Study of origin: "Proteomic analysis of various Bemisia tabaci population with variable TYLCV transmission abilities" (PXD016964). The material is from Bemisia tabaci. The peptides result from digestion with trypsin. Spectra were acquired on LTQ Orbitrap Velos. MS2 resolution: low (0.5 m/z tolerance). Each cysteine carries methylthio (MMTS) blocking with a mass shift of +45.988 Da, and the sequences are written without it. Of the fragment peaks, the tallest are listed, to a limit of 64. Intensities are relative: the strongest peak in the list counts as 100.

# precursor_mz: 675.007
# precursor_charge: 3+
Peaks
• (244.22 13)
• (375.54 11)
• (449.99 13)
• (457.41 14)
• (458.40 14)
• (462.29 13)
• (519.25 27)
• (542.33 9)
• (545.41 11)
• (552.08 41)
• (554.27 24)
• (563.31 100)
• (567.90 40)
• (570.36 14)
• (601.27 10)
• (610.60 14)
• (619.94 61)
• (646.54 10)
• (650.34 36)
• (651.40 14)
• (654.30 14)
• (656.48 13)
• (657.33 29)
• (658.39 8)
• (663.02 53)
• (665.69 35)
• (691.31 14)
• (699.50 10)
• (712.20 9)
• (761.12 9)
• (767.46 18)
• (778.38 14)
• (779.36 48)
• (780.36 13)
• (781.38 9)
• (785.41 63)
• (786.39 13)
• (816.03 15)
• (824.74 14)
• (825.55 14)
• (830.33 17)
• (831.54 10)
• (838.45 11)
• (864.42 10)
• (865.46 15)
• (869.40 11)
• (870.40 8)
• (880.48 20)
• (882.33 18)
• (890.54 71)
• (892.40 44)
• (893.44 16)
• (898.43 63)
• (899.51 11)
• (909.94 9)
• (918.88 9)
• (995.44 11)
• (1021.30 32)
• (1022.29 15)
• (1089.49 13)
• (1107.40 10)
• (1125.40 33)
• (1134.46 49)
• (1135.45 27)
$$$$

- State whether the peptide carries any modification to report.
  No, none to report.

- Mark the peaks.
  244.22 is y2 | 691.31 is y7 | 778.38 is y8 | 865.46 is y9 | 1125.40 is y11 | 563.31 is y11^2+ | 619.94 is y12^2+ | 712.20 is y14^2+ | 918.88 is y18^2+ | 601.27 is b6 | 785.41 is b8 | 898.43 is b9 | 995.44 is b10 | 824.74 is b17^2+ | 890.54 is b18^2+ | 654.30 is b7-H2O | 880.48 is b9-H2O | 816.03 is b17-H2O^2+ | 786.39 is b8 isotope | 899.51 is b9 isotope

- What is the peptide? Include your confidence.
  VSADDIALLPYSSGTTGMPK
Conf.: 99%

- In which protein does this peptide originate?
  Luciferin 4-monooxygenase (BEMITA_LOCUS5284, A0A9P0A814), residues 160 to 179.

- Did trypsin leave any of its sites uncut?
  Zero.

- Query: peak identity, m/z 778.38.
  m/z 778.38 is due to y8, that is, the last 8 residues (SGTTGMPK), charge 1+.